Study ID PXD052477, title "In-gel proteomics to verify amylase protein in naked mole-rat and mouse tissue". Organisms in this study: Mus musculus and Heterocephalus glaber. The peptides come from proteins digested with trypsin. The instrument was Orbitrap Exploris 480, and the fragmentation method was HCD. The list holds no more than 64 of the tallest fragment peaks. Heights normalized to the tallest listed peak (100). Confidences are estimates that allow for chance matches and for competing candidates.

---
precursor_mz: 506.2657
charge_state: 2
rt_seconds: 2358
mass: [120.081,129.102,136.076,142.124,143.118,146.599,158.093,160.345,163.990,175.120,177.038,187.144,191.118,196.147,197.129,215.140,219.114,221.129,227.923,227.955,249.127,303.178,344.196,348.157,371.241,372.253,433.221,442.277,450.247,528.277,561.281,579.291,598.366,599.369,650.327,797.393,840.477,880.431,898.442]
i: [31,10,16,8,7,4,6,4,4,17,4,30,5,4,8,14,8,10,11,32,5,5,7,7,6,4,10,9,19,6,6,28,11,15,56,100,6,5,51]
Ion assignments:
175.12 → y1 +R
303.18 → y2 +Q
450.25 → y3 +F
579.29 → y4 +E
650.33 → y5 +A
797.39 → y6 +F
898.44 → y7 +T
215.14 → b2 +IT
158.09 → y1-NH3
433.22 → y3-NH3
561.28 → y4-H2O
880.43 → y7-H2O
197.13 → b2-H2O
344.20 → b3-H2O
187.14 → a2
191.12 → int FA-CO
219.11 → int FA
348.16 → int FAE
120.08 → imm F
Plausible peptides:
  ITFAEFQR (confidence 99%)
Modified residues: none | Calculated monoisotopic mass: 1010.5185 Da | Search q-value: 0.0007 | From protein: Lysophosphatidylcholine acyltransferase 1 isoform X1 (Lpcat1, A0AAX6P6W3) | Precursor neutral mass: 1010.517 Da